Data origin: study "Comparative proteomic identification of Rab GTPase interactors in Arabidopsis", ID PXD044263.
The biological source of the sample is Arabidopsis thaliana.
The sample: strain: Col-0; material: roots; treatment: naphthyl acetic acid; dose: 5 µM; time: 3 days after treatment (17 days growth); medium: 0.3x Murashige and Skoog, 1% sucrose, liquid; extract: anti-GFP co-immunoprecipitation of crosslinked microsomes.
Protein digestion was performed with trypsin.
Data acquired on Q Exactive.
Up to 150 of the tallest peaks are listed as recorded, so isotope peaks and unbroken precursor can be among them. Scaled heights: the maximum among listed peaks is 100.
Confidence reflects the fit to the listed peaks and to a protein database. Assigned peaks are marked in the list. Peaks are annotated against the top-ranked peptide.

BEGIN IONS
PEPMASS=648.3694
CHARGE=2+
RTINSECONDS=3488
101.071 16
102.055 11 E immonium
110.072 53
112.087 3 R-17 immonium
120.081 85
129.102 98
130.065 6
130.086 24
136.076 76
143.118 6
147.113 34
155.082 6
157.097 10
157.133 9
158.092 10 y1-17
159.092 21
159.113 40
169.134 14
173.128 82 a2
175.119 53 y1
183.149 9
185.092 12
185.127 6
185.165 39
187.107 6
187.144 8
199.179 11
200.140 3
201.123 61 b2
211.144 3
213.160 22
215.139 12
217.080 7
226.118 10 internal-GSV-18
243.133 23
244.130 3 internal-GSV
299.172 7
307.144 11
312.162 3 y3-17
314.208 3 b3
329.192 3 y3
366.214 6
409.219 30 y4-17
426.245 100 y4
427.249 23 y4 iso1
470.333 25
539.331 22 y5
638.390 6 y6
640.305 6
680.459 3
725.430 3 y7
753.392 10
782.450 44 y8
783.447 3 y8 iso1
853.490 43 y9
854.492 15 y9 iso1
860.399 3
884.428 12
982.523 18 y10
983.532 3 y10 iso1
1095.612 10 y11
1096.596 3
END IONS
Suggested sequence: SILEAGSVLPPGR
Probability: 0.99
Modified residues: none | Molecular formula: C57H98N16O18 | Calculated monoisotopic mass: 1294.7245 Da | Intensity explained: 43% | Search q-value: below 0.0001 | Observed mass: 1294.724 Da
Further peaks fit a co-eluting peptide: LANLMLTNYSR, charge 2, m/z 648.34; its peaks: 185.13 b2 | 299.17 b3 | 640.31 y5 | 753.39 y6 | 884.43 y7